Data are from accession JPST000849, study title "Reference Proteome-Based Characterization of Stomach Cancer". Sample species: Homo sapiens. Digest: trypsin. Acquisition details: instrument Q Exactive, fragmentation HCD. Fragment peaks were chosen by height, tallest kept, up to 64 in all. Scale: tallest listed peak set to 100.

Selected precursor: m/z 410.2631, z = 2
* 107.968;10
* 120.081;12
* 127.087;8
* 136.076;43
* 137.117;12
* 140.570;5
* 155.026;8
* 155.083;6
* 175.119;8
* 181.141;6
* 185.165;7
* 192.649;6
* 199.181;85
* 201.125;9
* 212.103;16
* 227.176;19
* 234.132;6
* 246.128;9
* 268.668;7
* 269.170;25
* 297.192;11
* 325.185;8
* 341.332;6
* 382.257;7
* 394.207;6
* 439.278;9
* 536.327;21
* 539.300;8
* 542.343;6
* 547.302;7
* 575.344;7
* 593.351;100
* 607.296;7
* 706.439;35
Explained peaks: 269.170: y2; 382.257: y3; 439.278: y4; 536.327: y5; 268.668: y5++; 593.351: y6; 706.439: y7; 227.176: b2; 137.117: y1-H2O; 199.181: a2; 127.087: int(GP-CO); 155.083: int(GP); 212.103: int(GPG); 325.185: int(LGPG)
Peptide matches:
1. ILGPGLNK(+8) (0.99)
Formula: C31[13C]6H66N8[15N]2O10
Calculated mass: 818.5105 Da
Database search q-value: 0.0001
Organism: Homo sapiens
Precursor neutral mass: 818.512 Da